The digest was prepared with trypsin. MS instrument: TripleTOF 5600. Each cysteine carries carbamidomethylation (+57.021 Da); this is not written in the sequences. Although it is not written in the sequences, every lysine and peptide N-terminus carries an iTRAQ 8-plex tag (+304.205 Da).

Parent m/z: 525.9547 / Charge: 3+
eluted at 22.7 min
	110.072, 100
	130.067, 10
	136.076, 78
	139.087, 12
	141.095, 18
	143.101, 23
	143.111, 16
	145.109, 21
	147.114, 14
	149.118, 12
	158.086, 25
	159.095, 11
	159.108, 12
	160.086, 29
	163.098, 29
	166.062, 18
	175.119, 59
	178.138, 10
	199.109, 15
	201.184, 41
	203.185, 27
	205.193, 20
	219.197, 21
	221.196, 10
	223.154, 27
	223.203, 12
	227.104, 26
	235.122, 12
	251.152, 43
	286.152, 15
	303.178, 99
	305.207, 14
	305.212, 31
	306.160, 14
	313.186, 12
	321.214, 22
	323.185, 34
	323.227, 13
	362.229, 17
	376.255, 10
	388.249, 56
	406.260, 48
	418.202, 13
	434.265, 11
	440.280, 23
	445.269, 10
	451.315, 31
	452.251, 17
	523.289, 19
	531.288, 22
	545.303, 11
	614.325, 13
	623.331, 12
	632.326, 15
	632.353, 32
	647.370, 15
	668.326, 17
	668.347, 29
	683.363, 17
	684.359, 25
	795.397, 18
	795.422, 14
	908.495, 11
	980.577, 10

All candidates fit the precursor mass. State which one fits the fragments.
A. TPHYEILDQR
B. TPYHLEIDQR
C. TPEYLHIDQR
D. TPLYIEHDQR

C, which is TPEYLHIDQR. Matched b and y ions stand at 6 for A, 6 for B, 10 for C and 4 for D.

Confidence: 0.90
Peaks accounted for:
mz,ion
110.072,Imm-H
303.178,y(2)
136.076,Imm-Y
175.119,y(1)
406.260,b(1)
632.353,b(3)
305.212,cleaved tag
668.347,y(5)
531.288,y(4)
523.289,b(6)^2+
286.152,y(2)-17
795.422,b(4)
418.202,y(3)
908.495,b(5)